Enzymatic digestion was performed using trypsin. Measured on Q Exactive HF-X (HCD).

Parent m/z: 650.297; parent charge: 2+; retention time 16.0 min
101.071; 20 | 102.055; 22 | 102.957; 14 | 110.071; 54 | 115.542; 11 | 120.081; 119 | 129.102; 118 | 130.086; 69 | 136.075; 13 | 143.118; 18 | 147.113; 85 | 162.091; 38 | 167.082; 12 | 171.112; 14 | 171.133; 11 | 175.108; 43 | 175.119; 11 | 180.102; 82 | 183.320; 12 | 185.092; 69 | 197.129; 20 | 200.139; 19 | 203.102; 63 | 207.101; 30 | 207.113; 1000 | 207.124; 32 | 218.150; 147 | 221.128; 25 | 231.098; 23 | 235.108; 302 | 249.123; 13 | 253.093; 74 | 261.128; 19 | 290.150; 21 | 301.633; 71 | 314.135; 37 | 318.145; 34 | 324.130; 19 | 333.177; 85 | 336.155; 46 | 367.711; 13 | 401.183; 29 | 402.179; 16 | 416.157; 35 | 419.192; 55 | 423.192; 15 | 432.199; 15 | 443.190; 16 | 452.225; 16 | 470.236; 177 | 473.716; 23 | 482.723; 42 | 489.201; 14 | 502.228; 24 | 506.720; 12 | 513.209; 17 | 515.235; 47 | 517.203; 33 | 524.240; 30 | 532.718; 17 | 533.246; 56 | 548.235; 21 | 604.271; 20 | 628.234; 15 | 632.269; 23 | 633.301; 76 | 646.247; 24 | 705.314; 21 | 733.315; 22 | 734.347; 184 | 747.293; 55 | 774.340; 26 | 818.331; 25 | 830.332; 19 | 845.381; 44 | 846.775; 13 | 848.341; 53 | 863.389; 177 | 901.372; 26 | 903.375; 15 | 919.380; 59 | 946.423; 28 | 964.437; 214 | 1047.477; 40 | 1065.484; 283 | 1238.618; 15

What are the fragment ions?
* 102.055 = imm E
* 110.071 = imm H
* 120.081 = imm F
* 129.102 = y1-18
* 130.086 = y1-17
* 136.075 = imm Y
* 147.113 = y1
* 175.108 = internal TT-28
* 185.092 = internal TT-18
* 200.139 = y2-18
* 203.102 = internal TT
* 207.113 = a2
* 218.150 = y2
* 221.128 = internal FT-28
* 231.098 = internal TE
* 235.108 = b2
* 249.123 = internal FT
* 253.093 = internal HD
* 318.145 = b3-18
* 324.130 = internal HDA
* 333.177 = y3
* 336.155 = b3
* 402.179 = internal TYH
* 416.157 = internal YHD
* 419.192 = b4-18
* 423.192 = y7-18(2+)
* 432.199 = y7(2+)
* 452.225 = y4-18
* 470.236 = y4
* 473.716 = y8-18(2+)
* 482.723 = y8(2+)
* 517.203 = internal TYHD
* 524.240 = y9-18(2+)
* 532.718 = b9-18(2+)
* 533.246 = y9(2+)
* 548.235 = b5-18
* 633.301 = y5
* 734.347 = y6
* 845.381 = y7-18
* 863.389 = y7
* 946.423 = y8-18
* 964.437 = y8
* 1047.477 = y9-18
* 1065.484 = y9

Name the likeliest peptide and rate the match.
SFTTETYHDAK - 99%

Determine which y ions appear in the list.
y1, y2, y3, y4, y5, y6, y7, y8 and y9.

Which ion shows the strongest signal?
m/z 207.113 is due to a2, that is, the first 2 residues (SF), charge 1+, minus CO.

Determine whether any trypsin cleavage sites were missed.
None were missed.

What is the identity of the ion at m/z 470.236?
mz=470.236; ion=y4; description=the last 4 residues (HDAK), charge 1+